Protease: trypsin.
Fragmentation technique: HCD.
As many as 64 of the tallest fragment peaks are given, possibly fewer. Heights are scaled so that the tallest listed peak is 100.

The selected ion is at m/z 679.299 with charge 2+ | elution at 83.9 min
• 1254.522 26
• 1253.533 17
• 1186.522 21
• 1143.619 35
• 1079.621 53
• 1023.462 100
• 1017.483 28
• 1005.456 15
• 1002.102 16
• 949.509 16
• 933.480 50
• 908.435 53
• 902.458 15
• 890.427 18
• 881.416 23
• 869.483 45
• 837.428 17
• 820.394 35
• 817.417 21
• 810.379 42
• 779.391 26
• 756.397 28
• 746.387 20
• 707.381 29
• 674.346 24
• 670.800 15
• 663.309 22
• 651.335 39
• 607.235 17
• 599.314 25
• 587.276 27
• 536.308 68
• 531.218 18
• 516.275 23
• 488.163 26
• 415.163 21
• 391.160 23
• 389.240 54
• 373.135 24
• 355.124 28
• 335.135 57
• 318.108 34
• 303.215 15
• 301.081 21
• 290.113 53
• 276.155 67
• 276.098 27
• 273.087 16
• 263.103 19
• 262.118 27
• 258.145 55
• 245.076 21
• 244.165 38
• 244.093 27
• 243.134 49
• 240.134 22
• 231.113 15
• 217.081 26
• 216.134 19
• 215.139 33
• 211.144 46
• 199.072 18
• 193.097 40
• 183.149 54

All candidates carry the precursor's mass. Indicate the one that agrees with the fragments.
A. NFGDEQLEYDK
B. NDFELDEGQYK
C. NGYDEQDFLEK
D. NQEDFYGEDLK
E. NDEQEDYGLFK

C
A count of matched b and y ions gives 1 for A, 0 for B, 9 for C, 0 for D and 0 for E.

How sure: very high, 99%
Ion assignments:
- y2-18, 258.15
- y2, 276.16
- b3-17, 318.11
- b3, 335.14
- int(DEQ-18), 355.12
- int(DEQ), 373.14
- y3, 389.24
- int(QDF), 391.16
- int(DEQD), 488.16
- y4, 536.31
- y5, 651.34
- y6, 779.39
- y7-18, 890.43
- y7, 908.44
- y8-18, 1005.46
- y8, 1023.46
- y9, 1186.52
Likely co-fragmented peptide: ESFNAFM[+15.9949]TGNPK (2+), giving b2 217.08, y2 244.17, y5 516.28, y6 663.31, y7 810.38, y8 881.42